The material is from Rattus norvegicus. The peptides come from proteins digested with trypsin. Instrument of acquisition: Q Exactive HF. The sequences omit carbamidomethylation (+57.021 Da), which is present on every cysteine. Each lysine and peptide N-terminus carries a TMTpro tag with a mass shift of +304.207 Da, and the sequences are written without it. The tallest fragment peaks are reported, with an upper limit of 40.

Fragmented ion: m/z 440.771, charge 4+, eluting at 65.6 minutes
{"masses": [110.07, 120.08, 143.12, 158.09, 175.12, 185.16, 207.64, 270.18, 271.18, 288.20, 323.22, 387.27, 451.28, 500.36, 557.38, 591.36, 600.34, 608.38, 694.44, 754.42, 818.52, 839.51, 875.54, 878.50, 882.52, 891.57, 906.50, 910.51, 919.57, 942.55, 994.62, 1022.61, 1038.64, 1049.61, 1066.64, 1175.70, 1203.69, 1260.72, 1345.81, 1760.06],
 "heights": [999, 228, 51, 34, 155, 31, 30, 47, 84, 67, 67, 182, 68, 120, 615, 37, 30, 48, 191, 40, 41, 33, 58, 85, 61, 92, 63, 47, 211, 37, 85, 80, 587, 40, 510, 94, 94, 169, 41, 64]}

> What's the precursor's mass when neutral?
1759.055 Da, found by subtracting 1.00728 from the m/z and multiplying the difference by 4.

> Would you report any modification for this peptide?
None.

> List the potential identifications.
FRPLTFHGLVLR (confidence 99%)

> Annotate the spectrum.
110.07 -> H immonium | 120.08 -> F immonium | 158.09 -> y1-17 | 175.12 -> y1 | 270.18 -> internal GLV | 271.18 -> y2-17 | 288.20 -> y2 | 387.27 -> y3 | 451.28 -> b5-18^2 | 500.36 -> y4 | 557.38 -> y5 | 591.36 -> b2-17 | 608.38 -> b2 | 694.44 -> y6 | 818.52 -> b4 | 891.57 -> a5 | 919.57 -> b5 | 942.55 -> y8 | 1038.64 -> a6 | 1049.61 -> b6-17 | 1066.64 -> b6 | 1175.70 -> a7 | 1203.69 -> b7 | 1260.72 -> b8 | 1760.06 -> precursor

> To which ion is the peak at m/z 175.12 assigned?
m/z 175.12 corresponds to y1, i.e. the last residue (R), charge 1+.

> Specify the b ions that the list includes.
b2, b4, b5, b6, b7 and b8.

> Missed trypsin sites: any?
None.

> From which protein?
Chloride channel protein (Clcn6, A6IU39), residues 737 to 748.